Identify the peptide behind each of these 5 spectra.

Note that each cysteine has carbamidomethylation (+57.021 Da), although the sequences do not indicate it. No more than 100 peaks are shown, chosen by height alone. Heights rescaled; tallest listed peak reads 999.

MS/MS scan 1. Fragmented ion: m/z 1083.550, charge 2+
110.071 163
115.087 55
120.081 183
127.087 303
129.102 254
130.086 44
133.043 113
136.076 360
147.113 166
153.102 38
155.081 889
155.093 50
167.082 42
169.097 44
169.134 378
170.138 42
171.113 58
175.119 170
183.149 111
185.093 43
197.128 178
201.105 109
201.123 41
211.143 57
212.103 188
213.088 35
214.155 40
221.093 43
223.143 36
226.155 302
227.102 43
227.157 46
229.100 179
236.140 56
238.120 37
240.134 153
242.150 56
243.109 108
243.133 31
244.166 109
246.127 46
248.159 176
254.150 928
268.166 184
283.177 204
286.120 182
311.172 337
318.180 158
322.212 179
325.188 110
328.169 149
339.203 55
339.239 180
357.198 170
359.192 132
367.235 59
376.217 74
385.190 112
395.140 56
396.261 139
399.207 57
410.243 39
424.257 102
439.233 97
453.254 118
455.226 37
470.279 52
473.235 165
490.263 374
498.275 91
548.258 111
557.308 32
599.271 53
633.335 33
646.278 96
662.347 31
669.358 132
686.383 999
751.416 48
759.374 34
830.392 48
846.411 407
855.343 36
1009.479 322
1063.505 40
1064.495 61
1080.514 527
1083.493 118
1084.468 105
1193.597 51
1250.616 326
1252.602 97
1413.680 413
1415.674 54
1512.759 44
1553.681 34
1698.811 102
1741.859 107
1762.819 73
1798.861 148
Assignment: GPVLGPMVYGIAYCPVNQTK selected as M+2, probability 0.99
Peaks accounted for: 127.09 = a2; 129.10 = y1-18; 130.09 = y1-17; 133.04 = Imm-C(cam); 136.08 = Imm-Y; 147.11 = y1; 155.08 = b2; 169.13 = internal-PV-28; 170.14 = internal-PV-28 isotope; 171.11 = internal-LG; 197.13 = internal-PV; 201.11 = internal-PM-28; 221.09 = internal-YG; 226.16 = a3; 227.16 = a3 isotope; 229.10 = internal-PM; 236.14 = b3-18; 242.15 = internal-GIA; 243.11 = internal-NQ; 248.16 = y2; 254.15 = b3; 268.17 = internal-LGP; 286.12 = internal-GPM; 311.17 = internal-PVN; 328.17 = internal-PMV; 339.24 = a4; 359.19 = y3-17; 367.24 = b4; 376.22 = y3; 385.19 = internal-GPMV; 395.14 = internal-AYC; 396.26 = a5; 399.21 = internal-LGPM; 424.26 = b5; 439.23 = internal-PVNQ; 473.24 = y4-17; 490.26 = y4; 669.36 = y6-17; 686.38 = y6; 751.42 = b8; 846.41 = y7; 1009.48 = y8; 1080.51 = y9; 1193.60 = y10; 1250.62 = y11; 1413.68 = y12; 1512.76 = y13

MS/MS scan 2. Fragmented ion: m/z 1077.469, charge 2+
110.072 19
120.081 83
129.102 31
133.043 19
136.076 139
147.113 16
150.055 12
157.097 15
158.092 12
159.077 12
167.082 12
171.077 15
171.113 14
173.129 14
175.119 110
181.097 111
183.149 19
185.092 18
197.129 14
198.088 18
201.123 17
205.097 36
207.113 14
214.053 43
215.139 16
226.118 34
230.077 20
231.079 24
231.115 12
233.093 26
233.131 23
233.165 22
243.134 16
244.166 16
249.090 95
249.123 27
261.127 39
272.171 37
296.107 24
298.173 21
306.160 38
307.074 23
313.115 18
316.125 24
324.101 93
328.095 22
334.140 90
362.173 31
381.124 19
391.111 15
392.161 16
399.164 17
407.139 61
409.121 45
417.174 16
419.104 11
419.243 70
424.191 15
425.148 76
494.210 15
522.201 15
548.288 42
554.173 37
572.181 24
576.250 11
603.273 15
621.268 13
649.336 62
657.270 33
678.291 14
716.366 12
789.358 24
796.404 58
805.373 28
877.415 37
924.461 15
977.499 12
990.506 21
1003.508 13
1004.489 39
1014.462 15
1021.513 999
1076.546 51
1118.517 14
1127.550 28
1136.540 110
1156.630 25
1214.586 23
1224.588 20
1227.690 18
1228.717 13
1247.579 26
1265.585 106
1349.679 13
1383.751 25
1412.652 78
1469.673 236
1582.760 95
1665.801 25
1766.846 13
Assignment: YCTM[+15.9949]LGFEDPQFTELMR, probability 0.99
Peaks accounted for: 120.08 = Imm-F; 133.04 = Imm-C(cam); 136.08 = Imm-Y; 158.09 = y1-17; 171.11 = internal-LG; 175.12 = y1; 205.10 = internal-GF; 215.14 = internal-EL-28; 226.12 = internal-PQ; 231.08 = internal-TM[+15.9949]-18; 231.12 = internal-FT-18; 233.13 = internal-M[+15.9949]L-28; 243.13 = internal-EL; 249.09 = internal-TM[+15.9949]; 249.12 = internal-FT; 261.13 = internal-M[+15.9949]L; 296.11 = a2; 306.16 = y2; 324.10 = b2; 334.14 = internal-GFE; 362.17 = internal-TM[+15.9949]L; 391.11 = internal-CTM[+15.9949]-18; 407.14 = b3-18; 409.12 = internal-CTM[+15.9949]; 419.24 = y3; 425.15 = b3; 522.20 = internal-CTM[+15.9949]L; 548.29 = y4; 554.17 = b4-18; 572.18 = b4; 603.27 = internal-PQFTE; 621.27 = b5-64; 649.34 = y5; 678.29 = b6-64; 716.37 = internal-PQFTEL; 796.40 = y6; 924.46 = y7; 1003.51 = y8-18; 1004.49 = y8-17; 1021.51 = y8; 1136.54 = y9; 1247.58 = y10-18; 1265.59 = y10; 1412.65 = y11; 1469.67 = y12; 1582.76 = y13; 1665.80 = y14-64; 1766.85 = y15-64

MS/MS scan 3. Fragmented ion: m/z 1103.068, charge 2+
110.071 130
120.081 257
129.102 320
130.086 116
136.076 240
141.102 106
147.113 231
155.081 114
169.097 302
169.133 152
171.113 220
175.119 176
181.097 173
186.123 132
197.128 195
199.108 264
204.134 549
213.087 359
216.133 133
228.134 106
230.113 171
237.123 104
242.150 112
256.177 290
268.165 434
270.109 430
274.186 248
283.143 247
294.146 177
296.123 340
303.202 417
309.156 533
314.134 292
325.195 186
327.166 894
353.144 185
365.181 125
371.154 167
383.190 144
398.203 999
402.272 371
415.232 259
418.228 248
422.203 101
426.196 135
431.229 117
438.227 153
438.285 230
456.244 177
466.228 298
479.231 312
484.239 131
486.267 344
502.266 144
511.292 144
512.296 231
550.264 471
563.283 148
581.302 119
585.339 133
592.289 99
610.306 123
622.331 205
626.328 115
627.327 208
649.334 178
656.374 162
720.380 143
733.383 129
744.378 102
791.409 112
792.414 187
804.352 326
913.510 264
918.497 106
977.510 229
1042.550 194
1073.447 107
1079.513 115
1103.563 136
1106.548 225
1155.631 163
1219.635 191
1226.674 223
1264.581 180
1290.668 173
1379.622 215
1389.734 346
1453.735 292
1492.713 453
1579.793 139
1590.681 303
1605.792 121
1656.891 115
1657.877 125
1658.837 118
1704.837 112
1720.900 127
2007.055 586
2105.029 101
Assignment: LGPDTPAVYALEGSIAVAGGAM[+15.9949]K selected as M+1, probability 0.99
Peaks accounted for: 129.10 = y1-18; 130.09 = y1-17; 136.08 = Imm-Y; 147.11 = y1; 171.11 = b2; 228.13 = internal-VAG; 242.15 = internal-AVA; 268.17 = b3; 270.11 = internal-GPD; 294.15 = y2; 296.12 = internal-PDT-18; 314.13 = internal-PDT; 365.18 = y3; 371.15 = internal-GPDT; 383.19 = b4; 415.23 = y5-64; 422.20 = y4; 431.23 = internal-PAVY; 456.24 = a5; 466.23 = b5-18; 479.23 = y5; 484.24 = b5; 486.27 = y6-64; 502.27 = internal-PAVYA; 550.26 = y6; 563.28 = b6-18; 585.34 = y7-64; 649.33 = y7; 656.37 = y8-64; 720.38 = y8; 733.38 = b8-18; 913.51 = y11-64; 977.51 = y11; 1042.55 = y12-64; 1106.55 = y12; 1155.63 = y13-64; 1219.64 = y13; 1226.67 = y14-64; 1290.67 = y14; 1389.73 = y15-64; 1453.74 = y15; 1656.89 = y18-64; 1720.90 = y18

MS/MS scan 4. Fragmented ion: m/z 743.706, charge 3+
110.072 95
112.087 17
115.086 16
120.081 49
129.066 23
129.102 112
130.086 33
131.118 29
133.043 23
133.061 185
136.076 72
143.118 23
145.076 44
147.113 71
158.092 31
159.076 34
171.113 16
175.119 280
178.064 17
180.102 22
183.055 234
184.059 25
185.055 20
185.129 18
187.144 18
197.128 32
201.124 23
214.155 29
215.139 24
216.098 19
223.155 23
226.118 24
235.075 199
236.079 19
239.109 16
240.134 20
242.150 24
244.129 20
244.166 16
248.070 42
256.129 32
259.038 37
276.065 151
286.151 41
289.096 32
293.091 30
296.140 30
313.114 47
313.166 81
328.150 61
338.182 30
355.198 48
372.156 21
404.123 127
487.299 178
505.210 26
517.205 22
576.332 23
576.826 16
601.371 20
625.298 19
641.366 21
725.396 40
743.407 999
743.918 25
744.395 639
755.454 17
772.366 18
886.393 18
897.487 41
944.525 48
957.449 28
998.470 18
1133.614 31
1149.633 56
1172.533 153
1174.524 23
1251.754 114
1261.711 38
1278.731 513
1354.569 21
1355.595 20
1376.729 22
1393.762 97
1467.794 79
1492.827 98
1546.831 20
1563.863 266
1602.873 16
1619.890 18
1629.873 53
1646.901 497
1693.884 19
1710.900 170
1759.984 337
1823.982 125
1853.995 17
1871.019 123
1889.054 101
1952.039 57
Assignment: DCQIM[+15.9949]AVDKPRPYTFTIR selected as M+2, probability 0.99
Peaks accounted for: 112.09 = Imm-R-17; 120.08 = Imm-F; 133.04 = Imm-C(cam); 136.08 = Imm-Y; 158.09 = y1-17; 175.12 = y1; 248.07 = a2; 276.07 = b2; 404.12 = b3; 517.21 = b4; 897.49 = y7; 1133.61 = y9-17; 1174.52 = b10; 1261.71 = y10-17; 1278.73 = y10; 1376.73 = y11-17; 1393.76 = y11; 1492.83 = y12; 1546.83 = y13-17; 1563.86 = y13; 1646.90 = y14-64; 1693.88 = y14-17; 1710.90 = y14; 1759.98 = y15-64; 1823.98 = y15; 1952.04 = y16

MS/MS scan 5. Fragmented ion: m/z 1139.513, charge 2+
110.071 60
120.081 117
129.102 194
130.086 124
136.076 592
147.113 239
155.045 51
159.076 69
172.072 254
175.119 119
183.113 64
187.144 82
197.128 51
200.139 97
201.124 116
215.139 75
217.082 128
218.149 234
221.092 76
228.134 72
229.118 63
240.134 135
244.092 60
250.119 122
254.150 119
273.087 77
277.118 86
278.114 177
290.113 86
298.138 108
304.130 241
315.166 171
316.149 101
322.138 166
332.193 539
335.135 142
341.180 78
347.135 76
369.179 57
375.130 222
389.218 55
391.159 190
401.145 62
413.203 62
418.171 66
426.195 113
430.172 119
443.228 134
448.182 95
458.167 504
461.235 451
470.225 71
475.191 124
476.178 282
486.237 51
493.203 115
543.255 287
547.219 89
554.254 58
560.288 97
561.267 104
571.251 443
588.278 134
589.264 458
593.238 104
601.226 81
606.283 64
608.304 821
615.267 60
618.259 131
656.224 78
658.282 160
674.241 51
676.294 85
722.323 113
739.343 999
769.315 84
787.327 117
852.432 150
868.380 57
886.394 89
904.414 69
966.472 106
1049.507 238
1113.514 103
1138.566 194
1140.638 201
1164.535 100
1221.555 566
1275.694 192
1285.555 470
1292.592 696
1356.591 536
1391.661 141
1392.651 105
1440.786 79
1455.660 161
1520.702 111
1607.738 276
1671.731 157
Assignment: GNYGTLSEVAGDM[+15.9949]NIMFENAK selected as M+1, probability 0.99
Peaks accounted for: 120.08 = Imm-F; 129.10 = y1-18; 130.09 = y1-17; 136.08 = Imm-Y; 147.11 = y1; 155.05 = b2-17; 159.08 = internal-GT; 172.07 = b2; 187.14 = internal-TL-28; 197.13 = internal-TL-18; 200.14 = y2-18; 201.12 = y2-17; 215.14 = internal-TL; 217.08 = internal-SE; 218.15 = y2; 221.09 = internal-YG; 228.13 = internal-NI; 229.12 = internal-EV; 244.09 = internal-EN; 250.12 = internal-NY-28; 277.12 = internal-FE; 278.11 = internal-NY; 298.14 = internal-SEV-18; 304.13 = internal-YGT-18; 315.17 = y3-17; 316.15 = internal-SEV; 322.14 = internal-YGT; 332.19 = y3; 335.14 = b3; 375.13 = b4-17; 391.16 = internal-FEN; 443.23 = y4-18; 461.24 = y4; 475.19 = b5-18; 476.18 = b5-17; 493.20 = b5; 588.28 = b6-18; 589.26 = b6-17; 606.28 = b6; 608.30 = y5; 676.29 = b7-17; 722.32 = y6-17; 739.34 = y6; 852.43 = y7; 904.41 = b9-17; 966.47 = y8; 1049.51 = y9-64; 1113.51 = y9; 1164.54 = y10-64; 1221.56 = y11-64; 1285.56 = y11; 1292.59 = y12-64; 1356.59 = y12; 1391.66 = y13-64; 1455.66 = y13; 1520.70 = y14-64; 1607.74 = y15-64; 1671.73 = y15

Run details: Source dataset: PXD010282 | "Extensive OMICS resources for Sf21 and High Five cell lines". Organisms in this study: Spodoptera frugiperda and Trichoplusia ni. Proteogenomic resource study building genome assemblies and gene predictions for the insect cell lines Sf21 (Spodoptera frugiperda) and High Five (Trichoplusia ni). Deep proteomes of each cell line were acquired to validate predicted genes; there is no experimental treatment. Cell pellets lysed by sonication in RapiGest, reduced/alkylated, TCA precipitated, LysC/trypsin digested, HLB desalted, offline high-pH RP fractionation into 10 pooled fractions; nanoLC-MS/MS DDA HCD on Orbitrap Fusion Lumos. The proteins were cleaved with trypsin. Multiply charged fragments may be listed at their singly charged m/z, since the data were charge-deconvoluted.